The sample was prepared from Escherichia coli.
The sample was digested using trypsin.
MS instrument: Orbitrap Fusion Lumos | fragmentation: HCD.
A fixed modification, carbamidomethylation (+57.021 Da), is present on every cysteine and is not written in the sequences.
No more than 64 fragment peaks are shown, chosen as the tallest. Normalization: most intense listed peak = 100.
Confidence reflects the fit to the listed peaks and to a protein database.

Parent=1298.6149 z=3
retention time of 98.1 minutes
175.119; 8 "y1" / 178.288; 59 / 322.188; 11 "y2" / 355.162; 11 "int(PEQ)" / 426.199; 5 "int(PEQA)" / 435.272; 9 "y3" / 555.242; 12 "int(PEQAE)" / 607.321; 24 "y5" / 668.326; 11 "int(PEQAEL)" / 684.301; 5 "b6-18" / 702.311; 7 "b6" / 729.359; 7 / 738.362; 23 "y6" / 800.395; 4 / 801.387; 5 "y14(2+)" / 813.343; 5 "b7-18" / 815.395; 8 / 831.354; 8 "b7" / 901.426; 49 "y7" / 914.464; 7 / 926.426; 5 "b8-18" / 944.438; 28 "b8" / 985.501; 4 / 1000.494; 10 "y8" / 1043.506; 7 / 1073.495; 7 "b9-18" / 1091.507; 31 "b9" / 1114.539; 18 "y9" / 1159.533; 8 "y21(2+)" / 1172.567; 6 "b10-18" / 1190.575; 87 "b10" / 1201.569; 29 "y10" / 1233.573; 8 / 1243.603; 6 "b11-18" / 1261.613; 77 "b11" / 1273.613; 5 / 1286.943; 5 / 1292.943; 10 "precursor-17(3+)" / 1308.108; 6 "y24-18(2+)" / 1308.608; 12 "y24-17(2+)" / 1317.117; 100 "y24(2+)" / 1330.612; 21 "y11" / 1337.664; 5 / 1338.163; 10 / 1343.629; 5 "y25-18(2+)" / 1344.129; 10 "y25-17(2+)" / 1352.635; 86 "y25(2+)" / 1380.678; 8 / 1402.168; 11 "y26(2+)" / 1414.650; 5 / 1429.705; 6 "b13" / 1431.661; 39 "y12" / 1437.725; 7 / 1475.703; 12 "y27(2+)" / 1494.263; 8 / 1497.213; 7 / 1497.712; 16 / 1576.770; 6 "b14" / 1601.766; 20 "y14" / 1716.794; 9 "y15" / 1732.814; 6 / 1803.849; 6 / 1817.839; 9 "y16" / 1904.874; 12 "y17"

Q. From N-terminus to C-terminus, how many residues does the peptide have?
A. 35 residues in total.

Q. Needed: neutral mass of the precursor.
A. Neutral mass: 3892.823 Da; formula: (m/z − 1.00728) × 3.

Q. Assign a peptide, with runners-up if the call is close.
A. EFPEQAELFVAPAFGENLSTDGLTESNVYMGDIFR (near certain)

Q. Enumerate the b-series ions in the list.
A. b6, b7, b8, b9, b10, b11, b13 and b14.

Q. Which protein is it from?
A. Protein YiiM (yiiM, P32157), residues 71 to 105.

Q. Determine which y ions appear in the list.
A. y1, y2, y3, y5, y6, y7, y8, y9, y10, y11, y12, y14, y15, y16, y17, y21, y24, y25, y26 and y27.

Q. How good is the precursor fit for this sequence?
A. Against the calculated m/z of 1298.6120, the error is +2.2 ppm.